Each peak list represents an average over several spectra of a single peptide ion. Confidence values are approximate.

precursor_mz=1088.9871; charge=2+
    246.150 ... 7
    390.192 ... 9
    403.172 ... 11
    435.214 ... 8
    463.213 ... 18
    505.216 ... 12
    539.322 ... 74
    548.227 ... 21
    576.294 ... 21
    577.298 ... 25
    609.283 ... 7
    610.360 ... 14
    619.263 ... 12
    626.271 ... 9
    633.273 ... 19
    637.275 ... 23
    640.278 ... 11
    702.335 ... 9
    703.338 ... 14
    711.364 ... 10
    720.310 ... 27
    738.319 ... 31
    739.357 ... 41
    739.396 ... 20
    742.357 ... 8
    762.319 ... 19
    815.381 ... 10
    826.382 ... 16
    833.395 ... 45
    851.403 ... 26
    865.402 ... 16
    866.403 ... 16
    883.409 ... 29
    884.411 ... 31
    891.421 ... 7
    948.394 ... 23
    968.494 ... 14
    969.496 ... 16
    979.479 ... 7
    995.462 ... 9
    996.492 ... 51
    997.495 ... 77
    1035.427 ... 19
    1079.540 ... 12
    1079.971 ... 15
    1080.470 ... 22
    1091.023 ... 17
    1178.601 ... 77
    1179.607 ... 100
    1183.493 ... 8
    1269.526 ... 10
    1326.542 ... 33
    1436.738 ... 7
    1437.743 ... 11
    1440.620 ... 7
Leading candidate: SDLSYATLGSFSWEQDNEK, 0.99
Formula: C95H137N23O36
Calculated mass: 2175.9597 Da
Matched intensity: 34%
Cleavages seen: 12 of 18
Residues whose order the peaks leave open: S1-S4, Y5-A6, N17-K19
Interpreted peaks:
  390.19 y3
  403.17 b4
  435.21 int LSYA
  505.22 y4
  548.23 b5-H2O
  609.28 a6
  619.26 b6-H2O
  626.27 y10-H2O 2+
  633.27 y5
  637.28 b6
  720.31 y12 2+
  738.32 b7
  762.32 y6
  833.40 b8-H2O
  851.40 b8
  948.39 y7
  995.46 b10
  1035.43 y8
  1079.97 parent-H2O 2+
  1080.47 parent-NH3 2+
  1269.53 y10
  1326.54 y11

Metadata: Sample from Zea mays. How were the ions fragmented? By CID.